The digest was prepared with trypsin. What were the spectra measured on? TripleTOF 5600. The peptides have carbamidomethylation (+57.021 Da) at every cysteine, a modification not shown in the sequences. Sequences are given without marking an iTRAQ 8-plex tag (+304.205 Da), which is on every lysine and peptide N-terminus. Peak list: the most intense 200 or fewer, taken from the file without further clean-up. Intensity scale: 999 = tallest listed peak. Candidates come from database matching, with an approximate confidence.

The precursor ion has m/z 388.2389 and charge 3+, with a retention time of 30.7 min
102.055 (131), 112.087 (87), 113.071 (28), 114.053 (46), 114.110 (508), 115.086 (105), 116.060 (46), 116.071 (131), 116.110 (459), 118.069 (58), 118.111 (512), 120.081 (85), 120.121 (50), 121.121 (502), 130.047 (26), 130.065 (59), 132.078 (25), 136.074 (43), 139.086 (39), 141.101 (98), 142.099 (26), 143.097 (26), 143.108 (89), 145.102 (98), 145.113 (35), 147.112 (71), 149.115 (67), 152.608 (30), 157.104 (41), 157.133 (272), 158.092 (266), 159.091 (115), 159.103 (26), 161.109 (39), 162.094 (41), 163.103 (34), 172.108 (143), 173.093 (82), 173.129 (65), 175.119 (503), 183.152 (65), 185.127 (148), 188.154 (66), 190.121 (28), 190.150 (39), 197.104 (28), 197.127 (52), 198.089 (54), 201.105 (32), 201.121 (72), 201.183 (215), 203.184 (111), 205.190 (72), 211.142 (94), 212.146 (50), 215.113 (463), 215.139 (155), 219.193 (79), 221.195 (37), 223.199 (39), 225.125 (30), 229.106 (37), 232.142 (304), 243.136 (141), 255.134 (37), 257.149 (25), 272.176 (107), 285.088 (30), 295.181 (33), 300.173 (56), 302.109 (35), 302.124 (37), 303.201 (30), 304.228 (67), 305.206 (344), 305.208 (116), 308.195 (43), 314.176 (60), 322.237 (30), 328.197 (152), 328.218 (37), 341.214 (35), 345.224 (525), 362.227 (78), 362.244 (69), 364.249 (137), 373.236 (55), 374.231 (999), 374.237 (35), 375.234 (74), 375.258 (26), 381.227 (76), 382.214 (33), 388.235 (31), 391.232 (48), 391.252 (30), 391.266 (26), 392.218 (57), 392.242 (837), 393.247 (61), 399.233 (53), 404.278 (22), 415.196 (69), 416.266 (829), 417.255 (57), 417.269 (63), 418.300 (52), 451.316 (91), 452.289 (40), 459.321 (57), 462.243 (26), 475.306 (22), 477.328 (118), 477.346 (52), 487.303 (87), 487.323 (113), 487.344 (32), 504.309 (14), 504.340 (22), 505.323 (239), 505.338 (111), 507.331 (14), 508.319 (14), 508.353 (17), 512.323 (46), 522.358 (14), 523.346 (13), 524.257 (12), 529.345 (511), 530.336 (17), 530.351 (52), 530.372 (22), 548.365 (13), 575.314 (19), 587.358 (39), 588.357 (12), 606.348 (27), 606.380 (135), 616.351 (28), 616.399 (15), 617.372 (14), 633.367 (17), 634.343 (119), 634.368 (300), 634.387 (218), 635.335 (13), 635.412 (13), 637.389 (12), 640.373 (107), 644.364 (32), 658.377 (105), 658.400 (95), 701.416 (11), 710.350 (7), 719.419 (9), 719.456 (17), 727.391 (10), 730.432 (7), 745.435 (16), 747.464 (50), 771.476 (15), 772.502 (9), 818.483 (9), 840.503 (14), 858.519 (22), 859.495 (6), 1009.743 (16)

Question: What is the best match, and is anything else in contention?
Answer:
1) SLELAIGR - very strong

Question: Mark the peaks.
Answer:
* 102.055 = E immonium
* 112.087 = R-17 immonium
* 114.110 = reporter ion
* 116.110 = reporter ion
* 118.111 = reporter ion
* 120.121 = reporter ion
* 121.121 = reporter ion
* 157.133 = LA-28 internal
* 158.092 = y1-17
* 175.119 = y1
* 185.127 = LA internal
* 215.113 = y2-17
* 215.139 = LE-28 internal
* 225.125 = LE-18 internal
* 232.142 = y2
* 243.136 = LE internal
* 328.197 = y3-17
* 345.224 = y3
* 364.249 = a1
* 392.242 = b1
* 393.247 = b1+i
* 399.233 = y4-17
* 416.266 = y4
* 417.269 = y4+i
* 477.328 = a2
* 487.323 = b2-18
* 505.323 = b2
* 512.323 = y5-17
* 529.345 = y5
* 530.351 = y5+i
* 606.380 = a3
* 616.351 = b3-18
* 634.368 = b3
* 640.373 = y6-18
* 658.377 = y6
* 719.456 = a4
* 747.464 = b4
* 771.476 = y7
* 818.483 = b5

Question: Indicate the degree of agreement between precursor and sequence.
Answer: From the calculated m/z, 388.2414, an error of -6.5 ppm follows.

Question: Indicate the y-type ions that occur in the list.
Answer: y1, y2, y3, y4, y5, y6 and y7.